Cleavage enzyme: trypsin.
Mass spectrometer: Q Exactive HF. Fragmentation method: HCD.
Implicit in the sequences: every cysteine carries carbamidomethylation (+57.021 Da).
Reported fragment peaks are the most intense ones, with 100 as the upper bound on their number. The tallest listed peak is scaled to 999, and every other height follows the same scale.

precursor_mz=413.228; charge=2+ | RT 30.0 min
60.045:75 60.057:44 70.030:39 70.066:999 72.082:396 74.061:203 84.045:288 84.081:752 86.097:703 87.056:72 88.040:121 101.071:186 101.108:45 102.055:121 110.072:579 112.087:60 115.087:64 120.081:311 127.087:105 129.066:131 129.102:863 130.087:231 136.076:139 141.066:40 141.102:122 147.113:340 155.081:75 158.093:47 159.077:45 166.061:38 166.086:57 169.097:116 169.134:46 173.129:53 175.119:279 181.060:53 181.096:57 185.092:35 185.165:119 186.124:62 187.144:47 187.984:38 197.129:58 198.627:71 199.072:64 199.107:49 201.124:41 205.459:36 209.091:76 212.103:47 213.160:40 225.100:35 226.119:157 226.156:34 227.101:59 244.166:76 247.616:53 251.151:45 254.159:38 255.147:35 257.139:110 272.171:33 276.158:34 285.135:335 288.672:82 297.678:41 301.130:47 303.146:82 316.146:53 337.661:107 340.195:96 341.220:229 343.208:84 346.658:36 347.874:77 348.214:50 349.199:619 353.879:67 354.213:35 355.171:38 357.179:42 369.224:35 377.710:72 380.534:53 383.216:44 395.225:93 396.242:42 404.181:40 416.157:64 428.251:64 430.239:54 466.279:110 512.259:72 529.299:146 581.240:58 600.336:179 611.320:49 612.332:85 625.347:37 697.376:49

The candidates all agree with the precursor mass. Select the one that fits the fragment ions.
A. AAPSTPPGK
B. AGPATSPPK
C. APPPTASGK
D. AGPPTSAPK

The answer is B. b and y ions with a match: 2 for A, 10 for B, 3 for C and 8 for D.

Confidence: very high
Marked peaks: 70.07 imm. P | 129.10 y1-H2O | 84.08 imm. K-NH3 | 349.20 y7(2+) | 147.11 y1 | 130.09 y1-NH3 | 341.22 y3 | 74.06 imm. T | 101.07 a2 | 600.34 y6 | 226.12 b3 | 529.30 y5 | 129.07 b2 | 340.20 y7-H2O(2+) | 244.17 y2 | 60.05 imm. S | 377.71 y8(2+) | 428.25 y4 | 101.11 imm. K | 357.18 PATS internal | 226.16 y2-H2O